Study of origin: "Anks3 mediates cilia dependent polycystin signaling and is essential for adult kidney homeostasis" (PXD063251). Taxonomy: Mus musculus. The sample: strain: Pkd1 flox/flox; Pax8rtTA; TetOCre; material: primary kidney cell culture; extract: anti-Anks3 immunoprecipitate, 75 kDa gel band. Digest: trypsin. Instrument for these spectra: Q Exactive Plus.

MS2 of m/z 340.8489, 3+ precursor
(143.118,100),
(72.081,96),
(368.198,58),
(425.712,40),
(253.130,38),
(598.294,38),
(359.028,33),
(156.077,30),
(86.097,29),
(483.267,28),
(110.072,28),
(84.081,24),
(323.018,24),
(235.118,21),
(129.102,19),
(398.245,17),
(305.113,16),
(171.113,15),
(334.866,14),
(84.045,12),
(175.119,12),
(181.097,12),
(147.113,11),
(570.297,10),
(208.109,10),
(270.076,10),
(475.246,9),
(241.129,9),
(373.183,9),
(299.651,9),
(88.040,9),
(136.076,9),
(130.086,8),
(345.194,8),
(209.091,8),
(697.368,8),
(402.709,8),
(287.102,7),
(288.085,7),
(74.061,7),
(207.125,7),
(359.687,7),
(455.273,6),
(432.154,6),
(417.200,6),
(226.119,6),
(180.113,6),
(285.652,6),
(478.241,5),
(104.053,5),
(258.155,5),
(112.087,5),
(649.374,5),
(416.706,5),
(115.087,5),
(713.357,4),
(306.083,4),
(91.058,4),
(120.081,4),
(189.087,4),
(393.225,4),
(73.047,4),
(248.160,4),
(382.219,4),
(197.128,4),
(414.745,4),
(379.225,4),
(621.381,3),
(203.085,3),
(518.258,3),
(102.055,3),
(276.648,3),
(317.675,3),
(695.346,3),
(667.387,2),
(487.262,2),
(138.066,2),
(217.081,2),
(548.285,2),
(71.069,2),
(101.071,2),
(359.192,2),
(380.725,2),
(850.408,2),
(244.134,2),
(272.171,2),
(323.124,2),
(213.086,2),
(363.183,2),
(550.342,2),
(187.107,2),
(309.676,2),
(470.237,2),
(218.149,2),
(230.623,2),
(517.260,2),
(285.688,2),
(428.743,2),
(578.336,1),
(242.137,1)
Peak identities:
143.118: a2
72.081: immonium V
368.198: y6^2
425.712: y7^2
253.130: y2
156.077: y1
483.267: internal TRPQ
110.072: immonium H
235.118: y2-H2O
171.113: b2
84.045: immonium Q-NH3
475.246: y8^2
373.183: internal DTR
88.040: immonium D
74.061: immonium T
359.687: y6-NH3^2
417.200: y7-NH3^2
226.119: internal PQ
478.241: y4
258.155: internal TR
112.087: immonium R-NH3
416.706: y7-H2O^2
189.087: internal DT-CO
382.219: internal RPQ
317.675: y5^2
138.066: y1-H2O
217.081: internal DT
101.071: immonium Q
359.192: y6-H2O^2
850.408: y7
470.237: internal DTRP
ID: AVDTRPQPH - 90%
Modifications: none
Precursor mass error: +9.8 ppm
Share of listed intensity explained: 53%
Backbone bonds with an ion: 7 of 8
From protein: Putative RNA polymerase II subunit B1 CTD phosphatase Rpap2 (Rpap2, Q8VC34)
Residues: 236-244
Neutral mass: 1019.525 Da
Order not fixed by the main ion series: P6-Q7